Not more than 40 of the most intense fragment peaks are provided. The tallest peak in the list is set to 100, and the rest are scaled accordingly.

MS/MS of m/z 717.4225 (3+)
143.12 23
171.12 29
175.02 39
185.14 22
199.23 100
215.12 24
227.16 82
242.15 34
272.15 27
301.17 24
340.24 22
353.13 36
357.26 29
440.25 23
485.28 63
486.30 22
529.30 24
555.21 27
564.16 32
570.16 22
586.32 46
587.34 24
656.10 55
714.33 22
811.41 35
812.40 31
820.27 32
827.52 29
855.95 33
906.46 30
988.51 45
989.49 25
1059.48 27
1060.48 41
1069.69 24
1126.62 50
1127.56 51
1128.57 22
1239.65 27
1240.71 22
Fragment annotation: 485.28 -> y_4 | 586.32 -> y_5 | 714.33 -> y_6 | 827.52 -> y_7 | 1069.69 -> y_9 | 1126.62 -> y_10 | 564.16 -> y_10++ | 1239.65 -> y_11 | 855.95 -> y_16++ | 906.46 -> y_17++ | 227.16 -> b_2 | 340.24 -> b_3 | 199.23 -> a_2 | 486.30 -> y_4 isotope | 1240.71 -> y_11 isotope
Match: ILLTGIN[Deamidated]GQLGNQLQTPLKK - 0.75; ILLTGINGQLGN[Deamidated]QLQTPLKK - 0.05
The fragments leave the site open.

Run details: Material from Trichodesmium erythraeum IMS101 was analysed. Recorded for this sample: strain: IMS101. The proteins had been digested by trypsin. Acquisition instrument: Orbitrap Fusion. The fragment scans are low resolution (about ±0.5 m/z).